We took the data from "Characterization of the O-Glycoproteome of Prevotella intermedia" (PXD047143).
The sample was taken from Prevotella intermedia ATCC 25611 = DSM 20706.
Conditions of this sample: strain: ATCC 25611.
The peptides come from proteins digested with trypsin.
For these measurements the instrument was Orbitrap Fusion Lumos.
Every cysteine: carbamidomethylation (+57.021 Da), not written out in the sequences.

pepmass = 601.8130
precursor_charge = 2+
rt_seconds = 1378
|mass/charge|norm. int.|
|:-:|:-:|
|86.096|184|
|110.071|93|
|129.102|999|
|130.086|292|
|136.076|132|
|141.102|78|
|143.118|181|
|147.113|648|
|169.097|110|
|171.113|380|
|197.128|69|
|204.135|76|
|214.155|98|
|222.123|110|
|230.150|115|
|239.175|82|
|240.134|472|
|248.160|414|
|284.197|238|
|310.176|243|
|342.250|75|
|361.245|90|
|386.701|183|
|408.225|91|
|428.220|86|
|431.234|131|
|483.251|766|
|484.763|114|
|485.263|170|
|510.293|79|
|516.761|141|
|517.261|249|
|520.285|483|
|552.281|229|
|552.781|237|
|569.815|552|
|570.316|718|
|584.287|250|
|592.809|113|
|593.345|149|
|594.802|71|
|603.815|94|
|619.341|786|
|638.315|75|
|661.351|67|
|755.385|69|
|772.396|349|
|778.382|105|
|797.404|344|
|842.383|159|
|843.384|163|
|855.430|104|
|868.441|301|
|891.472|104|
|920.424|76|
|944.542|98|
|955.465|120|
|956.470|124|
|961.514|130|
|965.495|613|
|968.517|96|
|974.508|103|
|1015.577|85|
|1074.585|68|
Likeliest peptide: VALM[+15.9949]H[+15.9949]SGNLTK
Est. probability: 90%
Modified residues: oxidation on M4 and oxidation on H5 | Precursor error: -0.9 ppm | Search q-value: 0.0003 | Observed mass: 1201.611 Da
Identified fragments: y1 (147.113), y2 (248.160), y3 (361.245), y6 (619.341), y6(2+) (310.176), y7 (772.396), y7(2+) (386.701), y9(2+) (516.761), y10(2+) (552.281), b2 (171.113), b3 (284.197), b4 (431.234), b5 (584.287), b8 (842.383), b9 (955.465), y1-H2O (129.102), y1-NH3 (130.086), y2-H2O (230.150), y8-CH4SO (855.430), y9-CH4SO (968.517), y9-CH4SO(2+) (484.763), y10-CH4SO(2+) (520.285), b8-CH4SO (778.382), b9-CH4SO (891.472), a2 (143.118), precursor-CH4SO(2+) (569.815), precursor-H2O(2+) (592.809), imm L/I (86.096), imm H (110.071), y10(2+)+i (552.781), precursor-CH4SO(2+)+i (570.316), b8+i (843.384), b9+i (956.470)